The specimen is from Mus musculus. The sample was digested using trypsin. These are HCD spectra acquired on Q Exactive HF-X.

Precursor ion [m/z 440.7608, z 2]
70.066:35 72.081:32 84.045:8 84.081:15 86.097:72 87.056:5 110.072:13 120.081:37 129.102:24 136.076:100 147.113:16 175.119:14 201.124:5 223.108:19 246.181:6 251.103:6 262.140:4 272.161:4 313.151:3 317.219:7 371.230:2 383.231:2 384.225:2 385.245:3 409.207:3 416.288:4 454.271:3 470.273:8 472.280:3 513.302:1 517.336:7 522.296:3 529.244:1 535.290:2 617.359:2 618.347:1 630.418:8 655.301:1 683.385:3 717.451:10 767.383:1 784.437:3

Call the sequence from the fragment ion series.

A precursor at m/z 440.7608 with charge 2+ means a neutral mass of 879.507 Da.

y series | from C-terminus | start H2O + H+ (19.018):
y1 147.113: +128.095 = K
y2 246.181: +99.068 = V
y3 317.219: +71.038 = A
y4 416.288: +99.069 = V
y5 517.336: +101.048 = T
y6 630.418: +113.082 = L/I
y7 717.451: +87.033 = S
Delta mass, final y ion to intact peptide (MH+): 163.06 = Y

The matching peptide is YSLTVAVK; 879.507 Da is its calculated mass. These steps cannot tell L from I.

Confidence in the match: 0.99
Matched peaks:
72.08,V immonium
84.08,K-NH3 immonium
86.10,L/I immonium
129.10,y1-H2O
136.08,Y immonium
147.11,y1
201.12,SL internal
223.11,a2
246.18,y2
251.10,b2
272.16,TVA internal
317.22,y3
371.23,TVAV internal
385.25,LTVA internal
416.29,y4
517.34,y5
630.42,y6
717.45,y7